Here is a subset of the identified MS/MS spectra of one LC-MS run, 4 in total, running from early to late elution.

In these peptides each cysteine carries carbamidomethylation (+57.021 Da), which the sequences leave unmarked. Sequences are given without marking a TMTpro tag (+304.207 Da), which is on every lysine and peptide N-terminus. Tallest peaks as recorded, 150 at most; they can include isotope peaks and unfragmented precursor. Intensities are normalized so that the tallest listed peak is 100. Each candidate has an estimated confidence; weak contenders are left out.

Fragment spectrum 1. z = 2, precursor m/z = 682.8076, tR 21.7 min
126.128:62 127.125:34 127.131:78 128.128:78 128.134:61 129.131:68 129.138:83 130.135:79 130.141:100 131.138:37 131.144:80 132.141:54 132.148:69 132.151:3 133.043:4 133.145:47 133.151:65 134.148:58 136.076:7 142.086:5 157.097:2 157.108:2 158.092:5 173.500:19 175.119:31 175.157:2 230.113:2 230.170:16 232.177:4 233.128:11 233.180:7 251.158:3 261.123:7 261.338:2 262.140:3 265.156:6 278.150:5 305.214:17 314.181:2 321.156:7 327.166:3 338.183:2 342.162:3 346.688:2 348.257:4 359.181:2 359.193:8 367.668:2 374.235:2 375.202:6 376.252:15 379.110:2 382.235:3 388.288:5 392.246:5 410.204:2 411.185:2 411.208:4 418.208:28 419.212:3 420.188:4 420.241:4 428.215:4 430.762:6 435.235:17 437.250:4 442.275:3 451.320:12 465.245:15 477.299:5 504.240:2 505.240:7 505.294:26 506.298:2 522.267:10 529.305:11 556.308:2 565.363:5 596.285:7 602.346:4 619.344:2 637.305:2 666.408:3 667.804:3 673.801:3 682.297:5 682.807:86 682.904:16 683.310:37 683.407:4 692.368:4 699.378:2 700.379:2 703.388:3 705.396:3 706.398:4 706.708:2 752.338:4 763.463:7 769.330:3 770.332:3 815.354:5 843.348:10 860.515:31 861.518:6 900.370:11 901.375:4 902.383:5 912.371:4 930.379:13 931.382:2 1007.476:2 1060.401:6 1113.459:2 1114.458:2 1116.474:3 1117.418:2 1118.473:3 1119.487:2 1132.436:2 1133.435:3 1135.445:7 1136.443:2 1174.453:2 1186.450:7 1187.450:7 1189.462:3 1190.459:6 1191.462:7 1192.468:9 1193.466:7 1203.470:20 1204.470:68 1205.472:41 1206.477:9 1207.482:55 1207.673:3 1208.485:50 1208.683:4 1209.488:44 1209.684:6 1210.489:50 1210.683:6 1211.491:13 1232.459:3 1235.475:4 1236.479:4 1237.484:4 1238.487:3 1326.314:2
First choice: CMSCSPYR, 0.95
Modified residues: only the fixed ones
Formula: C49[13C]7H90N14[15N]2O17S3
Error: -0.1 ppm
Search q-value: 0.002
Fragment assignments: 126.128 [reporter ion]; 127.125 [reporter ion]; 127.131 [reporter ion]; 128.128 [reporter ion]; 128.134 [reporter ion]; 129.131 [reporter ion]; 129.138 [reporter ion]; 130.135 [reporter ion]; 130.141 [reporter ion]; 131.138 [reporter ion]; 131.144 [reporter ion]; 132.141 [reporter ion]; 132.148 [reporter ion]; 132.151 [reporter ion]; 133.043 [immonium C(cam)]; 133.145 [reporter ion]; 133.151 [reporter ion]; 134.148 [reporter ion]; 136.076 [immonium Y]; 157.108 [y1-H2O]; 158.092 [y1-NH3]; 175.119 [y1]; 305.214 [intact tag]; 321.156 [y2-NH3]; 338.183 [y2]; 379.110 [MSC internal]; 418.208 [y3-NH3]; 419.212 [y3-NH3 isotope]; 435.235 [y3]; 437.250 [a1]; 465.245 [b1]; 505.240 [y4-NH3]; 522.267 [y4]; 596.285 [b2]; 673.801 [precursor-H2O^2]; 682.807 [precursor^2]; 683.310 [precursor^2 isotope]; 769.330 [y6]; 770.332 [y6 isotope]; 815.354 [a4]; 843.348 [b4]; 900.370 [y7]; 901.375 [y7 isotope]; 902.383 [a5]; 912.371 [b5-H2O]; 930.379 [b5]; 931.382 [b5 isotope]

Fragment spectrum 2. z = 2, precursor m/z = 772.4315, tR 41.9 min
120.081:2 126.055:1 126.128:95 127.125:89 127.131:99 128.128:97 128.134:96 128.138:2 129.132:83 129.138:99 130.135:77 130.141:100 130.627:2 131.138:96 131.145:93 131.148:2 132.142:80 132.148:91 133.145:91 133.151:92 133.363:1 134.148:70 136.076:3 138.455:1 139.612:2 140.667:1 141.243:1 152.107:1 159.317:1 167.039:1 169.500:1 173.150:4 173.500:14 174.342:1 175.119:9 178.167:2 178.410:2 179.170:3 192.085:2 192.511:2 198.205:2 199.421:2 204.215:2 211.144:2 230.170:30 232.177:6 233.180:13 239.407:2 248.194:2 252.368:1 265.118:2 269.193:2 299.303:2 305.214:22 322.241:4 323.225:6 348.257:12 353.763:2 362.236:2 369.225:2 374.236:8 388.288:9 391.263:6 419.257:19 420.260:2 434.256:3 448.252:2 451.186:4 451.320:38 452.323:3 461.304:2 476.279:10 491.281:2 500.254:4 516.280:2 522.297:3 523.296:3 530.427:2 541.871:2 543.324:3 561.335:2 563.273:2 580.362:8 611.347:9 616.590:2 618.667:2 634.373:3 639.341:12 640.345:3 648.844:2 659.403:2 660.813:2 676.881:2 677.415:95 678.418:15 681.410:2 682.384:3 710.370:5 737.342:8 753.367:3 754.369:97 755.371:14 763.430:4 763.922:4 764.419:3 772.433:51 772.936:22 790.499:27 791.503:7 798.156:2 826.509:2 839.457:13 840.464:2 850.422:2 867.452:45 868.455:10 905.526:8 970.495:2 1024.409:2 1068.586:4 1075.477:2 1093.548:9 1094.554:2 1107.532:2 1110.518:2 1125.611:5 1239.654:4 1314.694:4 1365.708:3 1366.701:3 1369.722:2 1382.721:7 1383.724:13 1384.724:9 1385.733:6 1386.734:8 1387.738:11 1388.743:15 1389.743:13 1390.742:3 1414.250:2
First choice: NGYDLPEK, 0.99
Modified residues: only the fixed ones
Formula: C57[13C]14H112N12[15N]4O21
Error: -3.5 ppm
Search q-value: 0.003
Fragment assignments: 126.128 [reporter ion]; 127.125 [reporter ion]; 127.131 [reporter ion]; 128.128 [reporter ion]; 128.134 [reporter ion]; 128.138 [reporter ion]; 129.132 [reporter ion]; 129.138 [reporter ion]; 130.135 [reporter ion]; 130.141 [reporter ion]; 131.138 [reporter ion]; 131.145 [reporter ion]; 131.148 [reporter ion]; 132.142 [reporter ion]; 132.148 [reporter ion]; 133.145 [reporter ion]; 133.151 [reporter ion]; 134.148 [reporter ion]; 136.076 [immonium Y]; 211.144 [LP internal]; 305.214 [intact tag]; 391.263 [a1]; 419.257 [b1]; 420.260 [b1 isotope]; 451.320 [y1]; 452.323 [y1 isotope]; 476.279 [b2]; 580.362 [y2]; 611.347 [a3]; 639.341 [b3]; 640.345 [b3 isotope]; 659.403 [y3-H2O]; 677.415 [y3]; 678.418 [y3 isotope]; 737.342 [b4-NH3]; 754.369 [b4]; 755.371 [b4 isotope]; 763.430 [precursor-H2O^2]; 763.922 [precursor-NH3^2]; 764.419 [precursor-NH3^2 isotope]; 772.433 [precursor^2]; 772.936 [precursor^2 isotope]; 790.499 [y4]; 791.503 [y4 isotope]; 839.457 [a5]; 840.464 [a5 isotope]; 850.422 [b5-NH3]; 867.452 [b5]; 868.455 [b5 isotope]; 905.526 [y5]; 1068.586 [y6]; 1093.548 [b7]; 1094.554 [b7 isotope]; 1125.611 [y7]

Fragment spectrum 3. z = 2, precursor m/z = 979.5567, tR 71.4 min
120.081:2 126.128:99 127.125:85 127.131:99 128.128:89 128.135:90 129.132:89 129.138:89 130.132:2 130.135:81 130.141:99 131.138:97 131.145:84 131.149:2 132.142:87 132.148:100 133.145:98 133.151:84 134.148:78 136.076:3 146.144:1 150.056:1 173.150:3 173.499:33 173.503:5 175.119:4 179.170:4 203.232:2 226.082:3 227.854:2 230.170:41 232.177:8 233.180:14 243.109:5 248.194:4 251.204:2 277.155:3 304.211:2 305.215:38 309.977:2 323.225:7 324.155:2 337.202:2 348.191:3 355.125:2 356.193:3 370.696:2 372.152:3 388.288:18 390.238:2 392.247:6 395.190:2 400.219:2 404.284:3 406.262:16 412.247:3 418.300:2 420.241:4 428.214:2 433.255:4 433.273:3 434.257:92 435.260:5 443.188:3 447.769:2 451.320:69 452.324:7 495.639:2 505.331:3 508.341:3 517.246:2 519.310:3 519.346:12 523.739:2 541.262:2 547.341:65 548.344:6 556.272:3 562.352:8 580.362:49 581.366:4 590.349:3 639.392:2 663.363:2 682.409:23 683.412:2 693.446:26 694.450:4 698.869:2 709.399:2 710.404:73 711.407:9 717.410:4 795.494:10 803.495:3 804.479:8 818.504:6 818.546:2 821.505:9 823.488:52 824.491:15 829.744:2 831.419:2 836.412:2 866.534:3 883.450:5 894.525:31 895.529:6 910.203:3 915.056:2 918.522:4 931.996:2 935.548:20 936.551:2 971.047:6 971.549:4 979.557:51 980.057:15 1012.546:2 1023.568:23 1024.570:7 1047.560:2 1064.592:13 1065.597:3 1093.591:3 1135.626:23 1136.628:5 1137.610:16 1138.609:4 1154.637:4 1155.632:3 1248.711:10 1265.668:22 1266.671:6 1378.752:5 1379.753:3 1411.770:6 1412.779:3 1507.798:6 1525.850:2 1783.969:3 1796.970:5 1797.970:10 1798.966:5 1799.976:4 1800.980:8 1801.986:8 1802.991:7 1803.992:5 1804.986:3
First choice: ELYLAENQIEK, 0.99
Modified residues: only the fixed ones
Formula: C76[13C]14H146N16[15N]4O27
Error: -1.5 ppm
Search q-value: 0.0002
Fragment assignments: 126.128 [reporter ion]; 127.125 [reporter ion]; 127.131 [reporter ion]; 128.128 [reporter ion]; 128.135 [reporter ion]; 129.132 [reporter ion]; 129.138 [reporter ion]; 130.132 [reporter ion]; 130.135 [reporter ion]; 130.141 [reporter ion]; 131.138 [reporter ion]; 131.145 [reporter ion]; 131.149 [reporter ion]; 132.142 [reporter ion]; 132.148 [reporter ion]; 133.145 [reporter ion]; 133.151 [reporter ion]; 134.148 [reporter ion]; 136.076 [immonium Y]; 243.109 [NQ internal]; 277.155 [LY internal]; 305.215 [intact tag]; 348.191 [YLA internal]; 356.193 [NQI internal]; 372.152 [ENQ internal]; 390.238 [LYL internal]; 406.262 [a1]; 428.214 [LAEN internal]; 434.257 [b1]; 435.260 [b1 isotope]; 443.188 [AENQ internal]; 451.320 [y1]; 452.324 [y1 isotope]; 519.346 [a2]; 547.341 [b2]; 548.344 [b2 isotope]; 562.352 [y2-H2O]; 580.362 [y2]; 581.366 [y2 isotope]; 682.409 [a3]; 683.412 [a3 isotope]; 693.446 [y3]; 694.450 [y3 isotope]; 710.404 [b3]; 711.407 [b3 isotope]; 795.494 [a4]; 803.495 [y4-H2O]; 804.479 [y4-NH3]; 821.505 [y4]; 823.488 [b4]; 824.491 [b4 isotope]; 866.534 [a5]; 894.525 [b5]; 895.529 [b5 isotope]; 918.522 [y5-NH3]; 935.548 [y5]; 936.551 [y5 isotope]; 971.047 [precursor-NH3^2]; 971.549 [precursor-NH3^2 isotope]; 979.557 [precursor^2]; 980.057 [precursor^2 isotope]; 1023.568 [b6]; 1024.570 [b6 isotope]; 1047.560 [y6-NH3]; 1064.592 [y6]; 1065.597 [y6 isotope]; 1135.626 [y7]; 1136.628 [y7 isotope]; 1137.610 [b7]; 1138.609 [b7 isotope]; 1248.711 [y8]; 1265.668 [b8]; 1266.671 [b8 isotope]; 1378.752 [b9]; 1379.753 [b9 isotope]; 1411.770 [y9]; 1412.779 [y9 isotope]; 1507.798 [b10]

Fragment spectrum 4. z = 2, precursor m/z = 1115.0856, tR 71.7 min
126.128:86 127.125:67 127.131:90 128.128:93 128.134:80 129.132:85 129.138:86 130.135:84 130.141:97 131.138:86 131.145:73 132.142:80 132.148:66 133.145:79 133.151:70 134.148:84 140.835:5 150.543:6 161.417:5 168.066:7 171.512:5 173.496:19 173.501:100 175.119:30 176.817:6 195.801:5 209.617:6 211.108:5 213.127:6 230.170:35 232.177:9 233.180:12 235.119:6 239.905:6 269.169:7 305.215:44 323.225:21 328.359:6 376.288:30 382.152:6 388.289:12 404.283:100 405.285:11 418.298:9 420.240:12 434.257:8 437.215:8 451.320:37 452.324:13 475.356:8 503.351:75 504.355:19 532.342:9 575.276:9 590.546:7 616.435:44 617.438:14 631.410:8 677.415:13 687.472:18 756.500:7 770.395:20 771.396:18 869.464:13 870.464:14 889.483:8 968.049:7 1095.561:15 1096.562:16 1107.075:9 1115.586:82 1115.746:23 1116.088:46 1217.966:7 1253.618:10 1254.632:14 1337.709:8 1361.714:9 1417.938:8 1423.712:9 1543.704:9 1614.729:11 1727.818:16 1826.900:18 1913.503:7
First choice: VVIACEGTPEVPVHFDR, 0.99
Modified residues: only the fixed ones
Formula: C93[13C]7H158N24[15N]2O29S
Error: -0.8 ppm
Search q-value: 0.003
Fragment assignments: 126.128 [reporter ion]; 127.125 [reporter ion]; 127.131 [reporter ion]; 128.128 [reporter ion]; 128.134 [reporter ion]; 129.132 [reporter ion]; 129.138 [reporter ion]; 130.135 [reporter ion]; 130.141 [reporter ion]; 131.138 [reporter ion]; 131.145 [reporter ion]; 132.142 [reporter ion]; 132.148 [reporter ion]; 133.145 [reporter ion]; 133.151 [reporter ion]; 134.148 [reporter ion]; 175.119 [y1]; 305.215 [intact tag]; 376.288 [a1]; 404.283 [b1]; 405.285 [b1 isotope]; 437.215 [y3]; 475.356 [a2]; 503.351 [b2]; 504.355 [b2 isotope]; 616.435 [b3]; 617.438 [b3 isotope]; 687.472 [b4]; 770.395 [y6]; 771.396 [y6 isotope]; 869.464 [y7]; 870.464 [y7 isotope]; 1095.561 [y9]; 1096.562 [y9 isotope]; 1253.618 [y11]

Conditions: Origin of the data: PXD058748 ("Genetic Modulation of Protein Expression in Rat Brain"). Sample: Rattus norvegicus. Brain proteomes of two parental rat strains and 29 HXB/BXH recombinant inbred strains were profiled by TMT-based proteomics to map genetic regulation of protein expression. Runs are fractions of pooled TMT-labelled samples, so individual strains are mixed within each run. Sample conditions: material: whole brain. Cleaved with trypsin. MS/MS on Orbitrap Fusion, fragmentation by HCD.